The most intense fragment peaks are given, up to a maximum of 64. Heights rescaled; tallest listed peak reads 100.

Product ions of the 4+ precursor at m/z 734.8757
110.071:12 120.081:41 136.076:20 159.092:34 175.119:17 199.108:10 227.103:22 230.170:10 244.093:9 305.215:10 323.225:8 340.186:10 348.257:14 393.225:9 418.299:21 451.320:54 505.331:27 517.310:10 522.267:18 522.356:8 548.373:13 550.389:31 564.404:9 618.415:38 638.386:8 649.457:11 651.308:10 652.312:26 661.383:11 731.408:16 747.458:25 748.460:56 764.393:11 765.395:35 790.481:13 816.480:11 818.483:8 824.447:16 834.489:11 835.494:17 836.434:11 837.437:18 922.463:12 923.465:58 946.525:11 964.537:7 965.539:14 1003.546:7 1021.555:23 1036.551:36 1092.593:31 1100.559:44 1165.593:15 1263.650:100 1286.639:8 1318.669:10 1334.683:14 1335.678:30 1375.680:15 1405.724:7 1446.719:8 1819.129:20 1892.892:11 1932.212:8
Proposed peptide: (tmtpro)-LSLESEGANEGAAAAPELSALEEAFR (0.99)
Modifications: a TMTpro tag on the N-terminus | Elemental formula: C120[13C]7H203N31[15N]2O46 | Share of listed intensity explained: 23% | Bonds covered: 12 of 25 | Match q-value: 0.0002 | Species: Rattus norvegicus
Marked peaks:
mz,ion
175.119,y1
393.225,y3
522.267,y4
651.308,y5
764.393,y6
922.463,y8
418.299,b1
505.331,b2
618.415,b3
747.458,b4
834.489,b5
1334.683,b10
816.480,b5-H2O
340.186,internal PEL
120.081,F immonium
305.215,tag ion

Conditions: The sample analysed here came from Rattus norvegicus. The sample: material: hippocampus; time: young adult (8 weeks old at start); tmt mix: ethanol gavage and water gavage rats; fraction: 16. Protease used: trypsin. Analysis was carried out on Q Exactive HF.